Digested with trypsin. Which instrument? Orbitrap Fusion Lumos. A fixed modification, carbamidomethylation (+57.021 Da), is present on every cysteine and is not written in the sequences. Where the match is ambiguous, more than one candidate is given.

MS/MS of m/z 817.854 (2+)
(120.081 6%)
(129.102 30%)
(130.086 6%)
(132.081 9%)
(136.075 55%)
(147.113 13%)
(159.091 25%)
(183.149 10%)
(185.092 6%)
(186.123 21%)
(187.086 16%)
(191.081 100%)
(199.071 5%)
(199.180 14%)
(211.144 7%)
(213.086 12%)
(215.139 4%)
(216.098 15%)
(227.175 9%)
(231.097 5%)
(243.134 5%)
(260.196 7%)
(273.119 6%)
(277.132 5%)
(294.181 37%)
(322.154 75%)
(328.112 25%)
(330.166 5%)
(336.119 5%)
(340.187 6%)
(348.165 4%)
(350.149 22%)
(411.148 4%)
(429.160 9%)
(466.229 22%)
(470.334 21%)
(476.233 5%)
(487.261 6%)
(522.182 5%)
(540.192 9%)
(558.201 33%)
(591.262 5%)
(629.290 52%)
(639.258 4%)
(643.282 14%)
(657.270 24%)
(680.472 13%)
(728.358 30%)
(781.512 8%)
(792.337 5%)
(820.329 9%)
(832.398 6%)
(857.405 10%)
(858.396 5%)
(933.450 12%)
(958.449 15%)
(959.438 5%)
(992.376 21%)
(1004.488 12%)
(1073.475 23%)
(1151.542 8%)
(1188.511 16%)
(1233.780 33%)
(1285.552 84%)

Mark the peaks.
147.113  y1 +K
294.181  y2 +F
466.229  y4 +GD
629.290  y5 +Y
728.358  y6 +V
857.405  y7 +E
958.449  y8 +T
1073.475  y9 +D
1188.511  y10 +D
1285.552  y11 +P
643.282  y11^2+
350.149  b2 +YW
129.102  y1-H2O
130.086  y1-NH3
322.154  a2
185.092  int PD-CO
213.086  int PD
231.097  int TE
328.112  int PDD
330.166  int TEV
336.119  int YGD
429.160  int PDDT
558.201  int PDDTE
657.270  int PDDTEV
120.081  immonium F
136.075  immonium Y
159.091  immonium W

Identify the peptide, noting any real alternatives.
  YWPDDTEVYGDFK (confidence 99%)

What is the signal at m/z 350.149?
The peak at m/z 350.149 is assigned to b2, which represents the first 2 residues (YW), charge 1+.

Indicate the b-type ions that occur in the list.
b2.

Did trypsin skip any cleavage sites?
Missed sites: 0.